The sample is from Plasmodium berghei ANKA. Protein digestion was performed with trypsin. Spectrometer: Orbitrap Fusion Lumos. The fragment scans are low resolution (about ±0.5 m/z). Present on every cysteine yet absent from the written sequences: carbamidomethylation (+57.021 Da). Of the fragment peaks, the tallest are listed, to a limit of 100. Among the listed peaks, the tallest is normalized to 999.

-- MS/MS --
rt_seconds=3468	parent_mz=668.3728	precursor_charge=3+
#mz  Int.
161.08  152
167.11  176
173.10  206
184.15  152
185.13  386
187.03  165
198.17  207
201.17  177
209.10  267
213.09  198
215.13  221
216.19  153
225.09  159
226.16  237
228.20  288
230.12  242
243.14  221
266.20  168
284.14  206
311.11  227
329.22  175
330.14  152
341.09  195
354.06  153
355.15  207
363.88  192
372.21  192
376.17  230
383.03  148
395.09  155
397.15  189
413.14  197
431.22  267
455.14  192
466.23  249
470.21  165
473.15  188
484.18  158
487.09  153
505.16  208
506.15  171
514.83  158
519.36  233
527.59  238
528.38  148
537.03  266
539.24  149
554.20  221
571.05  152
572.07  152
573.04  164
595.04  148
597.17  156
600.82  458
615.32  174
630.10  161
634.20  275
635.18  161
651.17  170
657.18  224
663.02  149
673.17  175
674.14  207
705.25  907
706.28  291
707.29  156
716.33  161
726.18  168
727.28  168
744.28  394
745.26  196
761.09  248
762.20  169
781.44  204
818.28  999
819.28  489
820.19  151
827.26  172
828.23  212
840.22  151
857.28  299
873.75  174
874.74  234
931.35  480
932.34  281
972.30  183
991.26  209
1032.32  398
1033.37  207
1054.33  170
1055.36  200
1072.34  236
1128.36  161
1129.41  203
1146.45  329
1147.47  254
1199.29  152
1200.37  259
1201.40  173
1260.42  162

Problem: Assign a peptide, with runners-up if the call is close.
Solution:
1. NKETVTALNTLIAEETKK: almost certain, 99%

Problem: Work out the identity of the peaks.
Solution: {"376.17": "y3", "473.15": "b4", "487.09": "y4-H2O", "505.16": "y4", "572.07": "b5", "634.20": "y5", "673.17": "b6", "705.25": "y6", "706.28": "y6 iso1", "716.33": "y13²⁺", "726.18": "b7-H2O", "744.28": "b7", "745.26": "b7 iso1", "818.28": "y7", "819.28": "y7 iso1", "857.28": "b8", "931.35": "y8", "932.34": "y8 iso1", "1032.32": "y9", "1033.37": "y9 iso1", "1072.34": "b10", "1146.45": "y10", "1147.47": "y10 iso1"}

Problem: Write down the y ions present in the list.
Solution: y3, y4, y5, y6, y7, y8, y9, y10 and y13.

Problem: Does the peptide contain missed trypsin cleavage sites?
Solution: The enzyme failed to cut after K2 and K17, giving a count of 2.